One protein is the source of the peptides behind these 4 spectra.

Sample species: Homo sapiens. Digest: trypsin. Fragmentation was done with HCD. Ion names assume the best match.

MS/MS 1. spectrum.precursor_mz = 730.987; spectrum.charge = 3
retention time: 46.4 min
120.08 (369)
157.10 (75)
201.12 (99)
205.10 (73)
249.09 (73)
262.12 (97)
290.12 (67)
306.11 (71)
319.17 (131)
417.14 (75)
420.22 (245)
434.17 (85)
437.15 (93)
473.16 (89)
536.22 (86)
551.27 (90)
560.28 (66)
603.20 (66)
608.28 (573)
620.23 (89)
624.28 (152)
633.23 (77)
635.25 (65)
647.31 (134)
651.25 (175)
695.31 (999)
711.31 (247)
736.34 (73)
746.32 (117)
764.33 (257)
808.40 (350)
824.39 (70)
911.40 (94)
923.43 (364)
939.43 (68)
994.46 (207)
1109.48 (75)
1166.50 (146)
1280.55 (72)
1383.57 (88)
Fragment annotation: y3 = 319.17 | y4 = 420.22 | y5 = 551.27 | y6 = 608.28 | y7 = 695.31 | y8 = 808.40 | y9 = 923.43 | y10 = 994.46 | y11 = 1109.48 | y12 = 1166.50 | y13 = 1280.55 | b2 = 249.09 | b3 = 306.11 | b4 = 437.15 | b5 = 536.22 | b6 = 651.25 | b7 = 764.33 | b8 = 911.40 | b13 = 1383.57 | b7-H2O = 746.32 | a7 = 736.34 | LS internal = 201.12 | FN internal = 262.12 | GMT internal = 290.12 | FNGD internal = 434.17 | immonium F = 120.08
Top candidate: TM(ox)GMVDIFNGDADLSGMTGSR - fairly confident; alternatively TMGM(ox)VDIFNGDADLSGMTGSR - doubtful
These differ only in where the modification sits.

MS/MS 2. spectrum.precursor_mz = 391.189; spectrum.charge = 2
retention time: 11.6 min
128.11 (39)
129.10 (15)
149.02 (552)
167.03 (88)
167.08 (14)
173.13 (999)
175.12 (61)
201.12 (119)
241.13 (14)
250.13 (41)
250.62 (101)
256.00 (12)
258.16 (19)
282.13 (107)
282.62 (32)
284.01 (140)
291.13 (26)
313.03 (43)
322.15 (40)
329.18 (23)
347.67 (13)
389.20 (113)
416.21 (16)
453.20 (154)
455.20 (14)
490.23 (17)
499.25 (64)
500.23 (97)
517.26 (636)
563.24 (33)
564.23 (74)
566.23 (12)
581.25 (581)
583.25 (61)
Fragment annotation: y1 = 175.12 | y2 = 322.15 | y3 = 453.20 | y4 = 581.25 | y4(2+) = 291.13 | y5(2+) = 347.67 | b2 = 201.12 | b3 = 329.18 | y2-CH4SO = 258.16 | y3-CH4SO = 389.20 | y4-CH4SO = 517.26 | y4-H2O = 563.24 | y4-NH3 = 564.23 | a2 = 173.13
Top candidate: SIQMM(ox)R - fairly confident; alternatively SIQM(ox)MR - doubtful
These differ only in where the modification sits.

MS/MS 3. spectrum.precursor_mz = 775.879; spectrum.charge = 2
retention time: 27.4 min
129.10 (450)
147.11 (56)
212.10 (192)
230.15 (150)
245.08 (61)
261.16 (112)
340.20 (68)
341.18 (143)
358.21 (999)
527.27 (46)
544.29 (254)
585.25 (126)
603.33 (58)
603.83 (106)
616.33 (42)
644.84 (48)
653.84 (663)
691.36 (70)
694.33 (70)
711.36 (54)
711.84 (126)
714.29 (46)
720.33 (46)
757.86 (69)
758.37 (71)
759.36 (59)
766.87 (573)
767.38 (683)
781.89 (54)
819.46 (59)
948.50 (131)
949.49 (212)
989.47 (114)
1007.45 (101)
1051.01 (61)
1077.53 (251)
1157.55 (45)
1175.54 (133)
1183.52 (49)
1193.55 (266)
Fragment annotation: y1 = 147.11 | y2 = 261.16 | y3 = 358.21 | y4 = 544.29 | y5 = 691.36 | y6 = 819.46 | y7 = 948.50 | y8 = 1077.53 | y10(2+) = 653.84 | y11(2+) = 711.36 | b2 = 245.08 | b9 = 1193.55 | y1-H2O = 129.10 | y3-H2O = 340.20 | y3-NH3 = 341.18 | y4-NH3 = 527.27 | y10-H2O(2+) = 644.84 | b5-H2O = 585.25 | b6-H2O = 714.29 | b8-H2O = 989.47 | b9-H2O = 1175.54 | prec-H2O(2+) = 766.87 | PN internal = 212.10 | TK internal = 230.15 | prec-H2O(2+) iso1 = 767.38
Top candidate: EDTKEEKFWPNK - confident

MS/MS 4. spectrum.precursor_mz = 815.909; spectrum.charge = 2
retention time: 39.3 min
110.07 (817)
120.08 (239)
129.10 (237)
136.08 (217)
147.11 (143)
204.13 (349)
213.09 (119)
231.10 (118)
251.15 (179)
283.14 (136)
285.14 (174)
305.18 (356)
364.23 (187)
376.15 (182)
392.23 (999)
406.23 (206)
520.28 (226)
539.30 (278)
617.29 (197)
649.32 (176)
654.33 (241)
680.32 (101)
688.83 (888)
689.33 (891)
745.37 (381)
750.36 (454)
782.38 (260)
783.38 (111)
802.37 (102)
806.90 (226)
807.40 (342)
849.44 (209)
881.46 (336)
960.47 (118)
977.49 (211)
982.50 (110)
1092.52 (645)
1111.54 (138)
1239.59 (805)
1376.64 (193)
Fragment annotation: y1 = 147.11 | y2 = 204.13 | y3 = 305.18 | y4 = 406.23 | y5 = 520.28 | y6 = 649.32 | y7 = 750.36 | y8 = 849.44 | y9 = 977.49 | y10 = 1092.52 | y11 = 1239.59 | y12 = 1376.64 | y12(2+) = 688.83 | y13(2+) = 745.37 | b3 = 392.23 | b4 = 539.30 | b5 = 654.33 | b6 = 782.38 | b7 = 881.46 | b8 = 982.50 | b9 = 1111.54 | y1-H2O = 129.10 | y9-NH3 = 960.47 | y12-NH3(2+) = 680.32 | a3 = 364.23 | prec-H2O(2+) = 806.90 | prec-NH3(2+) = 807.40 | TE-H2O internal = 213.09 | TE internal = 231.10 | LH internal = 251.15 | HF internal = 285.14 | immonium H = 110.07 | immonium F = 120.08 | y12(2+) iso1 = 689.33
Top candidate: (ac)-VLHFDQVTENTTGK - confident

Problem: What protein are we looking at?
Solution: Serpin B3 (SERPINB3, P29508).

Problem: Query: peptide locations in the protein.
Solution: VLHFDQVTENTTGK (56-69), EDTKEEKFWPNK (193-204), SIQMMR (209-214), TMGMVDIFNGDADLSGMTGSR (301-321).

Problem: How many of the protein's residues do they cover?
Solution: 14% coverage, from 53 of 390 residues.